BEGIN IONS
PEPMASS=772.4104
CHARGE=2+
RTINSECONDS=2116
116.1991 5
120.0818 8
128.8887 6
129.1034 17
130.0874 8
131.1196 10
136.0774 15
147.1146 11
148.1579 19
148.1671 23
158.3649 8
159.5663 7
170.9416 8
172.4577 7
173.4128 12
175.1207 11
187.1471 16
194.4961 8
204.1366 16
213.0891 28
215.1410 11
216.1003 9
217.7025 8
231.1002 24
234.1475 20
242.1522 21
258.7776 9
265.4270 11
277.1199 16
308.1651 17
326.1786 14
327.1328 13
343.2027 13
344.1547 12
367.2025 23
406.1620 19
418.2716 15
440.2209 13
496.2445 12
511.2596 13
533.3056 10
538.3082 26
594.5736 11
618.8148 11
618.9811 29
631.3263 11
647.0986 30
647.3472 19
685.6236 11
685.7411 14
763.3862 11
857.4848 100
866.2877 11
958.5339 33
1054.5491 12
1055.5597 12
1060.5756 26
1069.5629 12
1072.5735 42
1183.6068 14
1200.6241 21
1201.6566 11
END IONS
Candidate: ETIQNTPINDALSK (0.99)
PTMs: none; Chemical formula: C65H110N18O25; Calculated mass: 1542.7890 Da; Precursor mass error: +11.2 ppm; Share of listed intensity explained: 42%; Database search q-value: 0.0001; Precursor neutral mass: 1542.806 Da; Order not fixed by the main ion series: E1-T2, P7-I8, A11-L12
Fragment annotation: 857.4848 y8, 1072.5735 y10, 958.5339 y9, 213.0891 b2-H2O, 231.1002 b2, 1200.6241 y11, 234.1475 y2, 647.3472 y6, 129.1034 y1-H2O, 418.2716 y4, 1183.6068 y11-NH3, 326.1786 b3-H2O, 440.2209 int PIND, 511.2596 int PINDA, 343.2027 int TIQ, 1055.5597 y10-NH3, 147.1146 y1, 533.3056 y5, 130.0874 y1-NH3

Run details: Digestion protease: trypsin. Instrument: Orbitrap Fusion, HCD.